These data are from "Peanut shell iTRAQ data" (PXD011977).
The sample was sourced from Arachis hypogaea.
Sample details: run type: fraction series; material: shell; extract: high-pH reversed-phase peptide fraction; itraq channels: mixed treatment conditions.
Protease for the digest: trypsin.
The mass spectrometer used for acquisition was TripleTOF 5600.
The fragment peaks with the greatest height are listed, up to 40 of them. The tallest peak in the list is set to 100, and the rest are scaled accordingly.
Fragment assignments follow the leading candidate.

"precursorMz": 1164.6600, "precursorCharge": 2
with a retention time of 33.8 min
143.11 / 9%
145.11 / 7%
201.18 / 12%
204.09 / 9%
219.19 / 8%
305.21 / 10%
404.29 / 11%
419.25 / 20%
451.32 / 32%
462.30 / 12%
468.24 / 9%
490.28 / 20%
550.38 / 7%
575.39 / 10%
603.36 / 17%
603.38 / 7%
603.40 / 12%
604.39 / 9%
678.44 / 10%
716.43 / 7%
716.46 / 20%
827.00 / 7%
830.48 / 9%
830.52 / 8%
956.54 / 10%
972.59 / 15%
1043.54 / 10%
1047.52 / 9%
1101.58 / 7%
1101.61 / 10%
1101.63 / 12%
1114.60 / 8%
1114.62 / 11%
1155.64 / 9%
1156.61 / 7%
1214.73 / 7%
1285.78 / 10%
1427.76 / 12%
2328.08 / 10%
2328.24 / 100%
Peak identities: 451.32 = y1+, 550.38 = y2+, 678.44 = y3+, 956.54 = y5+, 1114.60 = y7+, 1427.76 = y10+, 419.25 = b1+, 603.38 = b3+, 716.46 = b4+, 972.59 = b7+, 1101.61 = b8+, 462.30 = a2+, 575.39 = a3+, 1155.64 = p-H2O++, 305.21 = whole tag
Possible peptides:
* (+304.21)-NAIINAAELASYDQVK(+304.21)	99%
Mods: an iTRAQ 8-plex tag on the N-terminus and an iTRAQ 8-plex tag on K16
Elemental formula: C89[13C]14H170N26[15N]2O32
Neutral mass: 2327.305 Da
Order not fixed by the main ion series: A2-I3, N5-A6, A10-S11, Y12-D13